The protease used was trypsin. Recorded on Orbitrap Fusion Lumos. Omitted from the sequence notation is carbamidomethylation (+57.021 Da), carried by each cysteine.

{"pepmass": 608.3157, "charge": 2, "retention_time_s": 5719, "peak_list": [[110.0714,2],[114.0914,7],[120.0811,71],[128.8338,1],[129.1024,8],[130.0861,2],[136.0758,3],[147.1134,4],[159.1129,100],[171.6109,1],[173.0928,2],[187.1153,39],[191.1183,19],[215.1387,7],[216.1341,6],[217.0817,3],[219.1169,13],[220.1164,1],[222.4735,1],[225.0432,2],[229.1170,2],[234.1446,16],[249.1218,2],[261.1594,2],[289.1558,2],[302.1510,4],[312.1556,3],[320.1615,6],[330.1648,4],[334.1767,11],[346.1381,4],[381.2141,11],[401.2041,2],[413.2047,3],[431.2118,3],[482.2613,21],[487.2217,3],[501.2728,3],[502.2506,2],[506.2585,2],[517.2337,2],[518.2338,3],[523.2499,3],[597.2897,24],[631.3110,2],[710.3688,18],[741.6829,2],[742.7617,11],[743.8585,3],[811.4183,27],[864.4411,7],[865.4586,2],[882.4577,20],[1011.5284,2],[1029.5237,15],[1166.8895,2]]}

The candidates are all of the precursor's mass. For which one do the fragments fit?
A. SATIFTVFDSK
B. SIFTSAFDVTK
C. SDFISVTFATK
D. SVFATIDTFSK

SVFATIDTFSK, choice D. Matching b and y ions: 2 for A, 1 for B, 1 for C and 11 for D.

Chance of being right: 99%
Ion assignments: y(1) at 147.1134; y(2) at 234.1446; y(3) at 381.2141; y(4) at 482.2613; y(5) at 597.2897; y(6) at 710.3688; y(7) at 811.4183; y(8) at 882.4577; y(9) at 1029.5237; b(3) at 334.1767; b(5) at 506.2585; y(1)-H2O at 129.1024; y(1)-NH3 at 130.0861; y(2)-H2O at 216.1341; y(8)-H2O at 864.4411; y(9)-H2O at 1011.5284; a(2) at 159.1129; internal-AT at 173.0928; internal-TI at 215.1387; internal-DT at 217.0817; internal-ID at 229.1170; internal-TF at 249.1218; internal-FAT-H2O at 302.1510; internal-TID-H2O at 312.1556; internal-FAT at 320.1615; internal-TID at 330.1648; internal-ATID at 401.2041; internal-TIDT at 431.2118; imm F at 120.0811